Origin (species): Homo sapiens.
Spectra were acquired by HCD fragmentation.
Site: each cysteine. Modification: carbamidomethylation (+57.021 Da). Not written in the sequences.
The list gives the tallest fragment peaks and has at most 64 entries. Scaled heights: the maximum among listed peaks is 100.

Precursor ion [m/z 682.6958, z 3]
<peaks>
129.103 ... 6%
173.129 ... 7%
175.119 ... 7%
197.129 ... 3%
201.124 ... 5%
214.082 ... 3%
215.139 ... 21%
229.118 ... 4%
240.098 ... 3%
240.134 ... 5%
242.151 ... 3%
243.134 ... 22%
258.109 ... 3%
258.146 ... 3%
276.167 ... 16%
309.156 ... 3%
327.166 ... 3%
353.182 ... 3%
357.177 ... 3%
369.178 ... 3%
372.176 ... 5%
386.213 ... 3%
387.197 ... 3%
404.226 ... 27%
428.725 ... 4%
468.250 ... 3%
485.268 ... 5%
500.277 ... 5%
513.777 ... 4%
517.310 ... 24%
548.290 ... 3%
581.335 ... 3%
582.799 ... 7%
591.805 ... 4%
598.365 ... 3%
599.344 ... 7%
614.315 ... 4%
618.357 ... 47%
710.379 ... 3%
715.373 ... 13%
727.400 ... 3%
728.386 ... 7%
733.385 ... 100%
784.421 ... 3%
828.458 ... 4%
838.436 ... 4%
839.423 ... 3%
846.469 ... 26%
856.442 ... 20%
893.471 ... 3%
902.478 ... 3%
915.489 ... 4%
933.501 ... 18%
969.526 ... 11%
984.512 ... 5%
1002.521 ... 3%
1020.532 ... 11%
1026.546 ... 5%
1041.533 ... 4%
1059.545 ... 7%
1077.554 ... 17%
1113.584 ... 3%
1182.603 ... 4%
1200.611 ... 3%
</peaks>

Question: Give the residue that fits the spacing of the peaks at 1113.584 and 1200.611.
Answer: gap=87.027; residue=serine (S); residue mass=87.032

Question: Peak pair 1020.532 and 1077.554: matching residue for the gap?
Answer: Gap: 57.022 | Match: glycine (G) | Residue mass: 57.021

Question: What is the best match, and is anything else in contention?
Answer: LEEKVEQLGSSLDTLQTR
Chance of being right: 99%
Also possible: none in contention

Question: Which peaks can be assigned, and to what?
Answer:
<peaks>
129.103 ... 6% ?
173.129 ... 7% internal SL-28
175.119 ... 7% y1
197.129 ... 3% ?
201.124 ... 5% internal SL
214.082 ... 3% ?
215.139 ... 21% a2
229.118 ... 4% internal VE
240.098 ... 3% internal EQ-18
240.134 ... 5% internal EK-18
242.151 ... 3% internal QL
243.134 ... 22% b2
258.109 ... 3% internal EQ
258.146 ... 3% internal EK
276.167 ... 16% y2
309.156 ... 3% ?
327.166 ... 3% ?
353.182 ... 3% ?
357.177 ... 3% internal VEQ
369.178 ... 3% ?
372.176 ... 5% b3
386.213 ... 3% y3-18
387.197 ... 3% y3-17
404.226 ... 27% y3
428.725 ... 4% b7^2
468.250 ... 3% ?
485.268 ... 5% b8^2
500.277 ... 5% b4
513.777 ... 4% b9^2
517.310 ... 24% y4
548.290 ... 3% b10-18^2
581.335 ... 3% b5-18
582.799 ... 7% ?
591.805 ... 4% b11-18^2
598.365 ... 3% ?
599.344 ... 7% b5
614.315 ... 4% ?
618.357 ... 47% y5
710.379 ... 3% b6-18
715.373 ... 13% y6-18
727.400 ... 3% ?
728.386 ... 7% b6
733.385 ... 100% y6
784.421 ... 3% ?
828.458 ... 4% y7-18
838.436 ... 4% b7-18
839.423 ... 3% b7-17
846.469 ... 26% y7
856.442 ... 20% b7
893.471 ... 3% y16-18^2
902.478 ... 3% y16^2
915.489 ... 4% y8-18
933.501 ... 18% y8
969.526 ... 11% b8
984.512 ... 5% ?
1002.521 ... 3% y9-18
1020.532 ... 11% y9
1026.546 ... 5% b9
1041.533 ... 4% ?
1059.545 ... 7% y10-18
1077.554 ... 17% y10
1113.584 ... 3% b10
1182.603 ... 4% b11-18
1200.611 ... 3% b11
</peaks>